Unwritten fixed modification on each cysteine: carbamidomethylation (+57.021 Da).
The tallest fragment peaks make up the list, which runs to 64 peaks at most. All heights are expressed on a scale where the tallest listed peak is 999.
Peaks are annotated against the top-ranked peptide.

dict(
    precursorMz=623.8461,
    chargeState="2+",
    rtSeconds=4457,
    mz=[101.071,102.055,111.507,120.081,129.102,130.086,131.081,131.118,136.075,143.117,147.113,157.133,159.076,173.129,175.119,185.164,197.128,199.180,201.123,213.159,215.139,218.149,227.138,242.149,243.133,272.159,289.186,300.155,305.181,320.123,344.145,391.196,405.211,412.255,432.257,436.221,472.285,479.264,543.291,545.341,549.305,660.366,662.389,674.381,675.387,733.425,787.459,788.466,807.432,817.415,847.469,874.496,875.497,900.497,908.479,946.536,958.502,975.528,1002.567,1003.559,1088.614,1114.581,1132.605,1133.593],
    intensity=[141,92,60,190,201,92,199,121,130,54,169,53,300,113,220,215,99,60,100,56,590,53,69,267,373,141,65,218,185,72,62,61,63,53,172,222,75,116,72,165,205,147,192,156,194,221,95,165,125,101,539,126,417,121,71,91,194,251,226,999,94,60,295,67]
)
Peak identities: y8 at 847.469, b2 at 159.076, y9 at 975.528, y4 at 436.221, y7 at 733.425, y5 at 549.305, y1-18 at 129.102, a2 at 131.081, y9-17 at 958.502, y6 at 662.389, y3 at 305.181, y1 at 147.113, b3 at 272.159, Imm-Q at 101.071, y9-18(2+) at 479.264, y2-17 at 201.123, y10 at 1088.614, y1-17 at 130.086, y2 at 218.149, NALL internal at 412.255
Top hit: SALQNALLMSAK
Confidence in the match: high
Mods: none
Elemental formula: C53H95N15O17S
Share of listed intensity explained: 34%
Cleavages seen: 10 of 11
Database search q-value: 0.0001
Observed mass: 1245.678 Da
Order taken from the database: S1-A2

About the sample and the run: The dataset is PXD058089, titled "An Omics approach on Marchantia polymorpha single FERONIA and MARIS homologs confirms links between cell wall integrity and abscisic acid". Sample: Marchantia polymorpha. The sample was digested using trypsin. Fragmentation was carried out by HCD, with Q Exactive Plus as the instrument.